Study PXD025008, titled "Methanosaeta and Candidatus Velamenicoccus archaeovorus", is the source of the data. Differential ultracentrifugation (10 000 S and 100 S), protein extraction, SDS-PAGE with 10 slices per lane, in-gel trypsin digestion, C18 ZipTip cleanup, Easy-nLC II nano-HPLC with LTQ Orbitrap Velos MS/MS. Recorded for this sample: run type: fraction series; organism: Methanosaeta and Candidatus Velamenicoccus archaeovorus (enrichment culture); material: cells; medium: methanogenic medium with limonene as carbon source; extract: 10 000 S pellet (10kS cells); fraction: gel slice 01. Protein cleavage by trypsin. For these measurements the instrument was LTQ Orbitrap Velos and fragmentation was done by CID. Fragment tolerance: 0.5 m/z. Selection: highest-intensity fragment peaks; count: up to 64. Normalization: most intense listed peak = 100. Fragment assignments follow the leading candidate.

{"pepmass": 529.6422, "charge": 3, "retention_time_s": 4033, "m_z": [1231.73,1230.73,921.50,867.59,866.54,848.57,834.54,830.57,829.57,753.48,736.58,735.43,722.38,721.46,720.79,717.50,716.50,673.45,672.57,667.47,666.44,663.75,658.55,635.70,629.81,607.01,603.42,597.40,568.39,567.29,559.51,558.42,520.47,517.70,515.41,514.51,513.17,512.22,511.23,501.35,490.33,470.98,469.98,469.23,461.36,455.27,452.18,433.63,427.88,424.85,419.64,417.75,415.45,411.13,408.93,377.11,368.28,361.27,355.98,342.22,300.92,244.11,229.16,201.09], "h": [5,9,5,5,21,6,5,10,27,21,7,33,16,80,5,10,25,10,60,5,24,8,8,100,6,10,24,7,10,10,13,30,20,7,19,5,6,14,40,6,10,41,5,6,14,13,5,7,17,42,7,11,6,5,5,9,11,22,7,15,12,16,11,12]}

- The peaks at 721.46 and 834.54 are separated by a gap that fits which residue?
  The step is 113.08; leucine or isoleucine (L/I) has residue mass 113.08 and matches it.

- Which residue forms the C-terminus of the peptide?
  Lysine [K].

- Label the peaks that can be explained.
  y(2) at 244.11, y(6)^2+ at 361.27, b(8)-H2O^2+ at 368.28, b(8)^2+ at 377.11, y(7)-H2O^2+ at 408.93, y(7)^2+ at 417.75, b(9)-H2O^2+ at 424.85, y(8)^2+ at 461.36, y(4) at 470.98, y(9)^2+ at 511.23, b(10)^2+ at 515.41, y(5) at 558.42, y(5) M+1 at 559.51, b(6) at 567.29, b(12)-H2O^2+ at 607.01, b(7) at 666.44, b(7) M+1 at 667.47, b(13)^2+ at 672.57, y(6) at 721.46, y(6) M+1 at 722.38, b(8)-H2O at 735.43, b(8)-H2O M+1 at 736.58, b(8) at 753.48, y(7) at 834.54, b(9)-H2O at 848.57, b(9) at 866.54, b(9) M+1 at 867.59, y(8) at 921.50, b(12) at 1230.73, b(12) M+1 at 1231.73

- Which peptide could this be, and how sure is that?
  LPSGLVVSIYSNIPK
Posterior probability: 99%

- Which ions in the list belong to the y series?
  y2, y4, y5, y6, y7, y8 and y9.

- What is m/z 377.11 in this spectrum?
  m/z 377.11 represents b(8)^2+, namely the first 8 residues (LPSGLVVS), charge 2+.